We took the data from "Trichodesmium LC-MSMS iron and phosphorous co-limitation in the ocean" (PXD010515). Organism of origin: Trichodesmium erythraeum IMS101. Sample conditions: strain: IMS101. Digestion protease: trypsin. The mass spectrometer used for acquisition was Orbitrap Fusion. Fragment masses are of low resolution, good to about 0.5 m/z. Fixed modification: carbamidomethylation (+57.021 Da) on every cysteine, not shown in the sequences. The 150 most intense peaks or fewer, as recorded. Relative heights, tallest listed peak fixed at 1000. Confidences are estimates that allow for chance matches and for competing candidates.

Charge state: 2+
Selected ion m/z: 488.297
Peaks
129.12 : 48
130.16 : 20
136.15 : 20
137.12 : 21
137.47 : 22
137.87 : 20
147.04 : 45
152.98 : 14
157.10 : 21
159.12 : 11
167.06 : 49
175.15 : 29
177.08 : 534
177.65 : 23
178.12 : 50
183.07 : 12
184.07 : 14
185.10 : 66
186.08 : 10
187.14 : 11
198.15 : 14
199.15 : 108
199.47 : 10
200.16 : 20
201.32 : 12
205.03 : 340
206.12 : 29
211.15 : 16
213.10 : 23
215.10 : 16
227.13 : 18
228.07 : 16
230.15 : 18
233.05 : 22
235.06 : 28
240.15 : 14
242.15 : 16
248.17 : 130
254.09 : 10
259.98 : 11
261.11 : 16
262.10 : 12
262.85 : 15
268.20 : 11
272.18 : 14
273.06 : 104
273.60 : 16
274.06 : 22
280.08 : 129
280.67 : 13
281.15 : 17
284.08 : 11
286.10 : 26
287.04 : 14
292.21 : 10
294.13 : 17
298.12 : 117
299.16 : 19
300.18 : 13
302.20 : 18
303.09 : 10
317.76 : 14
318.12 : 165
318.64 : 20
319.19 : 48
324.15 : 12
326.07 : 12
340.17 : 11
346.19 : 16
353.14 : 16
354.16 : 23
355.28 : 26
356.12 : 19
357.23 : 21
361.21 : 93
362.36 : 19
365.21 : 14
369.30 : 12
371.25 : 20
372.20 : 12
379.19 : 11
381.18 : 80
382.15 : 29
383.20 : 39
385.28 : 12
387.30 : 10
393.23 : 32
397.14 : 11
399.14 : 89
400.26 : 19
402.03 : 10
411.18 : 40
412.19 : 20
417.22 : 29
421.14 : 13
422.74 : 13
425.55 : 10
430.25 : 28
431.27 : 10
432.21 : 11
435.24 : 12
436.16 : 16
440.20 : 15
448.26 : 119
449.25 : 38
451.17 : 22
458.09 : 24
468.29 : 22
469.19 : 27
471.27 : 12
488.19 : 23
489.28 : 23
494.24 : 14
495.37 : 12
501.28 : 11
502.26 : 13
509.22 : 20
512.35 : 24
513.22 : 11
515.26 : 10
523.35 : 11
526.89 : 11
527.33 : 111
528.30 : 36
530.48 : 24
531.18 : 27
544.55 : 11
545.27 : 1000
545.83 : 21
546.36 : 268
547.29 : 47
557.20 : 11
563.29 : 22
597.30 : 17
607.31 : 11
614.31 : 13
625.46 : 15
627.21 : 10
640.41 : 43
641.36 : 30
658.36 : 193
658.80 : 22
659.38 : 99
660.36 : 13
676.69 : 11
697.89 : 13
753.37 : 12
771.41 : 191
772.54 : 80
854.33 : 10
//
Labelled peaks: y1+ +K 147.04, y2+ +T 248.17, y3+ +L 361.21, y4+ +S 448.26, y5+ +P 545.27, y5++ 273.06, y6+ +L 658.36, y7+ +L 771.41, b2+ +GF 205.03, b3+ +L 318.12, y1-H2O+ 129.12, y4-H2O+ 430.25, y5-H2O+ 527.33, y6-H2O+ 640.41, a2+ 177.08, y3+ isotope 362.36, y4-H2O+ isotope 431.27, y4+ isotope 449.25, y7+ isotope 772.54
Likeliest peptide: GFLLPSLTK
Conf.: 99%
Mods: none
Formula: C47H78N10O12
Theoretical neutral mass: 974.5801 Da
Intensity explained: 51%
Bonds covered: 7 of 8
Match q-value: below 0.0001
Residues whose order the peaks leave open: G1-F2